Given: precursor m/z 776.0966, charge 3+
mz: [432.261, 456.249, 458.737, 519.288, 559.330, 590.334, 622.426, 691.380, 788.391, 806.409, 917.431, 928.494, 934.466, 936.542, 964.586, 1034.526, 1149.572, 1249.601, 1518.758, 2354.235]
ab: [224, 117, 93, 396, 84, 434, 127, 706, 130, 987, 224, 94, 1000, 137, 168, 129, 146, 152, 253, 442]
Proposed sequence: IDLNPIRGLLTSVQDTASSVAR (very likely, 90%)
Calculated mass: 2325.2652 Da | Precursor neutral mass: 2325.268 Da
Ion assignments: y(4) (432.261), b(4) (456.249), y(9)-H2O^2+ (458.737), y(5) (519.288), y(6) (590.334), y(7) (691.380), y(8)-H2O (788.391), y(8) (806.409), y(9) (934.466)

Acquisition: Sampled organism(s): Arabidopsis thaliana. Recorded for this sample: strain: Col-0; time: 2.5 weeks growth; medium: soil, 16 hour photoperiod. Digestion protease: trypsin. Spectra were acquired on Q Exactive.